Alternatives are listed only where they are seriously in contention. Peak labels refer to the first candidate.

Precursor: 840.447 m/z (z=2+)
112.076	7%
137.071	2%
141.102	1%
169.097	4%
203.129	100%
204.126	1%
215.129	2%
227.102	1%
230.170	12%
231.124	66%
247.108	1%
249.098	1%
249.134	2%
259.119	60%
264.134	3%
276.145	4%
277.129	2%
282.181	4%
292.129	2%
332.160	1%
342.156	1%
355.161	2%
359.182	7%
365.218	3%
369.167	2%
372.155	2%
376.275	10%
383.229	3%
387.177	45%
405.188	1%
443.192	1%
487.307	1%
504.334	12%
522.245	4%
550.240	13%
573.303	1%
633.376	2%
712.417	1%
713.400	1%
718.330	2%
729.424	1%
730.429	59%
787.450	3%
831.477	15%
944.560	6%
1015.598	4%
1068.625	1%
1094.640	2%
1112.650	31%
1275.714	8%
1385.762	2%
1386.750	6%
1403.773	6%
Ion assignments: a1 (112.076); internal-PA-CO (141.102); internal-PA (169.097); internal-PE (227.102); whole tag (230.170); a2 (249.134); b2-H2O (259.119); internal-QY-CO (264.134); b2 (277.129); internal-PAL (282.181); internal-QY (292.129); internal-YPA (332.160); internal-PEQ (355.161); y1 (376.275); internal-PALT (383.229); b3-H2O (387.177); b3 (405.188); y2-NH3 (487.307); y2 (504.334); b4-H2O (550.240); y3 (633.376); y4-H2O (712.417); y4-NH3 (713.400); b6-H2O (718.330); y4 (730.429); y5 (831.477); y6 (944.560); y7 (1015.598); y8-H2O (1094.640); y8 (1112.650); y9 (1275.714); y10-H2O (1385.762); y10-NH3 (1386.750); y10 (1403.773)
Rank 1: (+42.01)-PHQYPALTPEQK(+229.16) (99%)
Monoisotopic mass: 1678.8882 Da
Bonds covered: 10 of 11
Protein match: Fructose-bisphosphate aldolase (ALDOA, A0A3Q2L254)
Protein's organism: Equus caballus
Measured neutral mass: 1678.879 Da

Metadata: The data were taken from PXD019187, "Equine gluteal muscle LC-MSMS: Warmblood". Origin (species): Equus caballus. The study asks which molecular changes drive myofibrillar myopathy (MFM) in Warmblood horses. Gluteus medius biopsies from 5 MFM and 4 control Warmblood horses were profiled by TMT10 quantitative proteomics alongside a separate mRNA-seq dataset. Conditions of this sample: strain: Warmblood; material: gluteus medius muscle; mixed groups: myofibrillar myopathy and control horses in one TMT10 set; extract: RIPA buffer protein extract, tryptic peptides. Digestion of the proteins employed trypsin. The data come from Q Exactive HF.